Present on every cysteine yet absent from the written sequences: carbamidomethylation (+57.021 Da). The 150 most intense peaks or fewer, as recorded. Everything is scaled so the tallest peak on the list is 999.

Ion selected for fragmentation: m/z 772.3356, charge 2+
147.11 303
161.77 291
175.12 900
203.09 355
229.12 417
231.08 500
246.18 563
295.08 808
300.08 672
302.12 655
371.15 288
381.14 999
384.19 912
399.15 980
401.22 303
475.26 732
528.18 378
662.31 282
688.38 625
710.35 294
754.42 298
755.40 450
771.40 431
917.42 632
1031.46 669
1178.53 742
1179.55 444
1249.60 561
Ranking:
#1 M[Oxidation]M[Oxidation]AFNNDNVAQTR | 90%
Modifications: oxidation on M1 and oxidation on M2 | Chemical formula: C61H98N20O23S2 | Mass error: +0.7 ppm | Backbone bonds with an ion: 5 of 12 | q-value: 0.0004 | Source protein: Hydroxymethylglutaryl-CoA synthase (mvaS, A0A0H2ZLW5) | Stretches of unproven order: F4-D7, N8-V9, A10-T12
Assignments:
175.12 y1+
475.26 y4+
688.38 y6+
1178.53 y10+
1249.60 y11+
295.08 b2+
231.08 b2-CH4SO+

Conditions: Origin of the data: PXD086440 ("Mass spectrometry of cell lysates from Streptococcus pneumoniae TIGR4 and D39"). Species in the dataset: Streptococcus pneumoniae TIGR4 and Streptococcus pneumoniae D39. Sample conditions: strain: D39; genotype: wild type; material: cell lysate; extract: size-exclusion fractions 4-5, >10 kDa, SDS-PAGE band. Cleavage enzyme: trypsin. The measurements were made on Q Exactive HF.